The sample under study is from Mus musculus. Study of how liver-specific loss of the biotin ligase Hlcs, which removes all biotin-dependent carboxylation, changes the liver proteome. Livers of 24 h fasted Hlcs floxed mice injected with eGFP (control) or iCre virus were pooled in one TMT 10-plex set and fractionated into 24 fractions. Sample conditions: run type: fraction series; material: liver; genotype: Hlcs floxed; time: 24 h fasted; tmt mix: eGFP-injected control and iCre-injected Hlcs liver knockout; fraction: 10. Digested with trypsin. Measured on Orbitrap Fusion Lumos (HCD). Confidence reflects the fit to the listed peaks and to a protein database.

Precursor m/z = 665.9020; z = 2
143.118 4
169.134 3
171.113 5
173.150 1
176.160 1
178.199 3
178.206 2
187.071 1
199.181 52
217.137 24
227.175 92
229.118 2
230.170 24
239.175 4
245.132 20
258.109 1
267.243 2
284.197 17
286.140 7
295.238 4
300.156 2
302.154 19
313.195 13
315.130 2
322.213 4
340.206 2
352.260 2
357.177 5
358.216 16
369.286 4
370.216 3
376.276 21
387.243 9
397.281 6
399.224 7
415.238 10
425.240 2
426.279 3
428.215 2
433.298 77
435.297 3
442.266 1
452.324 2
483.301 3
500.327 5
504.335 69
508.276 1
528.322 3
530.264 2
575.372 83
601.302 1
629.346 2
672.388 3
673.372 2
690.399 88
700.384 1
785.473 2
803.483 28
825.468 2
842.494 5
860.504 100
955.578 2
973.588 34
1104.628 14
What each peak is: y1 +K(tmt) = 376.28, y2 +G = 433.30, y3 +A = 504.34, y4 +A = 575.37, y5 +D = 690.40, y6 +L = 803.48, y7 +G = 860.50, y8 +L = 973.59, y9 +M = 1104.63, b2 +IL = 227.18, b3 +M = 358.22, b5 +LG = 528.32, y5-H2O = 672.39, y5-NH3 = 673.37, y6-H2O = 785.47, y7-H2O = 842.49, y8-H2O = 955.58, b3-H2O = 340.21, a2 = 199.18, a5 = 500.33, int. LG-CO = 143.12, int. LG = 171.11, int. DA = 187.07, int. LM-CO = 217.14, int. LD = 229.12, int. LM = 245.13, int. DAA = 258.11, int. LGL = 284.20, int. GLD = 286.14, int. LDA = 300.16, int. MLG = 302.15, int. DAAG = 315.13, int. GLDA = 357.18, int. LGLD = 399.22, int. LMLG = 415.24, cleaved tag = 230.17
Best match: ILMLGLDAAGK(tmt)
Est. probability: 99%
Formula: C57[13C]4H108N13[15N]O16S
Precursor error: +0.1 ppm
Bond coverage: 9 of 10
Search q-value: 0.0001
Species: Mus musculus
Neutral mass: 1329.789 Da
Order taken from the database: none